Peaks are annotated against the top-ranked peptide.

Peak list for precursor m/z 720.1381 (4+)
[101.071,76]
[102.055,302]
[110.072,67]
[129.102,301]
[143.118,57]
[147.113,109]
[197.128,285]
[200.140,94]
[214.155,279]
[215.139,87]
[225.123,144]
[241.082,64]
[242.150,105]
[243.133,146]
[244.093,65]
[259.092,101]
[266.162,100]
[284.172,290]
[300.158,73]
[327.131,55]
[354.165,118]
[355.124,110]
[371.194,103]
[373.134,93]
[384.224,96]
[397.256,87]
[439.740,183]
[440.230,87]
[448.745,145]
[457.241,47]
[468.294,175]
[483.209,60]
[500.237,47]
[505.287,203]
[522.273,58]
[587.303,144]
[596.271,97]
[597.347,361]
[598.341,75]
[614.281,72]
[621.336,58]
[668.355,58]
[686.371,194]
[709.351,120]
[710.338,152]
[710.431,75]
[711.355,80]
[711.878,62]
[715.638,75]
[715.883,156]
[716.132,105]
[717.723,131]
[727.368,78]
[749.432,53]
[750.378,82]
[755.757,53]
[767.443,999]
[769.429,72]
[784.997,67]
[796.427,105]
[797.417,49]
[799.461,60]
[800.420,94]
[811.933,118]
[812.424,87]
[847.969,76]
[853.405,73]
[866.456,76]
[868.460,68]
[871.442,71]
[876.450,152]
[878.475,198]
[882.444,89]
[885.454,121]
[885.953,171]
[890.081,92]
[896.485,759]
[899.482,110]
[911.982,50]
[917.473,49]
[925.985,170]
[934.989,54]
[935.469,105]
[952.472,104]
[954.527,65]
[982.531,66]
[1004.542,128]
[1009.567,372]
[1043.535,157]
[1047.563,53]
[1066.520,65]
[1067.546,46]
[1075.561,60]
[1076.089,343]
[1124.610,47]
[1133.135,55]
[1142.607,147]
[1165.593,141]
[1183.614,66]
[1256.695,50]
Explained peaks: 147.113 y1 +K; 284.172 y2 +H; 397.256 y3 +I; 468.294 y4 +A; 710.431 y6 +IE; 767.443 y7 +G; 384.224 y7^2; 896.485 y8 +E; 448.745 y8^2; 1009.567 y9 +L; 505.287 y9^2; 847.969 y15^2; 954.527 y17^2 +NV; 1047.563 y19^2 +SV; 1076.089 y20^2 +G; 717.723 y20^3; 242.150 b2 +QL; 371.194 b3 +E; 500.237 b4 +E; 614.281 b5 +N; 727.368 b6 +I; 1183.614 b11; 885.454 b16^2; 934.989 b17^2 +V; 129.102 y1-H2O; 266.162 y2-H2O; 749.432 y7-H2O; 878.475 y8-H2O; 439.740 y8-H2O^2; 440.230 y8-NH3^2; 668.355 y12-NH3^2; 225.123 b2-NH3; 354.165 b3-NH3; 483.209 b4-NH3; 596.271 b5-H2O; 709.351 b6-H2O; 710.338 b6-NH3; 853.405 b8-H2O; 952.472 b9-H2O; 1066.520 b10-H2O; 1165.593 b11-H2O; 811.933 b15-H2O^2; 812.424 b15-NH3^2; 876.450 b16-H2O^2; 925.985 b17-H2O^2; 982.531 b18-H2O^2; 1075.561 b20-H2O^2; 101.071 a1; 214.155 a2; 715.638 precursor-H2O^4; 715.883 precursor-NH3^4; 197.128 internal LT-H2O; 215.139 internal LT; 241.082 internal EE-H2O; 243.133 internal LE; 244.093 internal EN; 259.092 internal EE; 300.158 internal LEG; 355.124 internal EEN-H2O; 373.134 internal EEN; 102.055 imm. E; 110.072 imm. H; 716.132 precursor-NH3^4+i; 885.953 b16^2+i
Peptide matches:
- QLEENIGSVNVKLTDEVLEGIEAIHK, probability 0.99
Modified residues: none
Formula: C125H209N33O44
Monoisotopic mass: 2876.5131 Da
Precursor mass error: +3.5 ppm
Share of listed intensity explained: 75%
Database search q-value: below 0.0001
Protein's organism: Cellulophaga lytica
Measured neutral mass: 2876.523 Da

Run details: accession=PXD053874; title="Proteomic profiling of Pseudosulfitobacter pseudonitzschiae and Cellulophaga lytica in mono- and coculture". Species listed for the study: Cellulophaga lytica and Pseudosulfitobacter pseudonitzschiae. Sample conditions: material: cells from agar colonies; medium: RMAR agar (1.2% agar). The proteins had been digested by trypsin. Instrument = Orbitrap Exploris 480; fragmentation = HCD.